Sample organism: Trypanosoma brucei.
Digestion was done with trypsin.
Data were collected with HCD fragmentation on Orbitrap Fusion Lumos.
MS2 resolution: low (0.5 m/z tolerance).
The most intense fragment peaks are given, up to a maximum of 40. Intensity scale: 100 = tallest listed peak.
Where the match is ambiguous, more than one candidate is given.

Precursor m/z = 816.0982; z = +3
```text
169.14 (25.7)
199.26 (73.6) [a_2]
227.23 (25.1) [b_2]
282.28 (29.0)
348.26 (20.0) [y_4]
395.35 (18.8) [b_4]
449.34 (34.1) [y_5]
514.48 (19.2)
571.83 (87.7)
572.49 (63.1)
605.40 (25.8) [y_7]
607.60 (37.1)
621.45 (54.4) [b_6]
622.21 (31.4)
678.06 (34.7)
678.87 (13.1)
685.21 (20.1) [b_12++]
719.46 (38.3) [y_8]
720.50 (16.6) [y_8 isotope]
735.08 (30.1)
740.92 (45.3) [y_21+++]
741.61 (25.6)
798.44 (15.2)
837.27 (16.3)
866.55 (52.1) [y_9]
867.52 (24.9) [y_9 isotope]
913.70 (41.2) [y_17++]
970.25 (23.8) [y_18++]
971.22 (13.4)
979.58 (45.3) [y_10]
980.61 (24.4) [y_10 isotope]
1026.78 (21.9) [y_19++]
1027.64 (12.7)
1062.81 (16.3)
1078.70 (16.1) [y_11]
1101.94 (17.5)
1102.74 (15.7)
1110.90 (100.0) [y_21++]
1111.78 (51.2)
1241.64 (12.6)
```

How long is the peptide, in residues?
Its length is 23 residues.

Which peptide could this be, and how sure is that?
{"LLPALLHEDHNDVLFNGVTGSGK": "high"}

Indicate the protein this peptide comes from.
ATP-dependent RNA helicase (Tb04.1H19.1490, D6XFK8), residues 230 to 252.

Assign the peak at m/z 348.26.
Ion y_4 is the peak at m/z 348.26: the last 4 residues (GSGK), charge 1+.

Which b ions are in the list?
b2, b4, b6 and b12.

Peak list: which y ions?
y4, y5, y7, y8, y9, y10, y11, y17, y18, y19 and y21.